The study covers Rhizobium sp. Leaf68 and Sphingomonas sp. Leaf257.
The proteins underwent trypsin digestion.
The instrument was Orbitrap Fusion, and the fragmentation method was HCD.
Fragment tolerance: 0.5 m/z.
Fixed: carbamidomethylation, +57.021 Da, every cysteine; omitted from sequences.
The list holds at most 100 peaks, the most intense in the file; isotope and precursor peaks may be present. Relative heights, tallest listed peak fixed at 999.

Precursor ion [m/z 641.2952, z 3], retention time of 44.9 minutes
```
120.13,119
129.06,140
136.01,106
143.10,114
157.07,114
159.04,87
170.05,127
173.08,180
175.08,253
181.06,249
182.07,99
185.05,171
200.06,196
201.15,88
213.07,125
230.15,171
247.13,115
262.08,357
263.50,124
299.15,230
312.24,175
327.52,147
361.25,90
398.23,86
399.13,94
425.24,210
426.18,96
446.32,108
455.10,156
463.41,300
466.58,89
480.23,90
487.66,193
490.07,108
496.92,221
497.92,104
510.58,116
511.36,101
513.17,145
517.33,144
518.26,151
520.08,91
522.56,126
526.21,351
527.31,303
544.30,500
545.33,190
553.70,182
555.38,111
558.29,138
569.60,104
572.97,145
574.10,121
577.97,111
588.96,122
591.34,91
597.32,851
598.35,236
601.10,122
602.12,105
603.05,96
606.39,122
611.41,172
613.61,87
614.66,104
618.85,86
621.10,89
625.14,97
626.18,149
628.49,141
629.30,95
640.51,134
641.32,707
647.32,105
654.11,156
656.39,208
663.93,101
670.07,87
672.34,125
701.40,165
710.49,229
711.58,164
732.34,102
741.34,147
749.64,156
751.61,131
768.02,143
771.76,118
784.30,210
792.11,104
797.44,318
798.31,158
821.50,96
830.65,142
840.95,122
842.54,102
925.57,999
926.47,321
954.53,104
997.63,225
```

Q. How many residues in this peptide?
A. 17 residues.

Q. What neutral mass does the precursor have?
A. 1920.864 Da, i.e. (m/z − 1.00728) × 3.

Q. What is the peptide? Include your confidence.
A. NM[Oxidation]YGEANEAESIATIHR
ID confidence: 0.99
Not ruled out: n/a

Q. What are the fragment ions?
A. 597.32 = y(5), 262.08 = b(2), 526.21 = y(4), 797.44 = y(7), 463.41 = b(8) 2+, 175.08 = y(1), 598.35 = y(5) isotope, 710.49 = y(6), 425.24 = y(3), 656.39 = y(12) 2+, 312.24 = y(2), 798.31 = y(7) isotope, 749.64 = y(14) 2+ or b(14) 2+, 157.07 = y(1)-H2O or y(2) 2+, 136.01 = Imm-Y, 621.10 = y(11) 2+

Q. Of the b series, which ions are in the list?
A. b2 and b8.

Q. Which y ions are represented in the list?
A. y1, y2, y3, y4, y5, y6, y7, y11 and y12.

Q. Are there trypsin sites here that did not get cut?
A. No site was missed.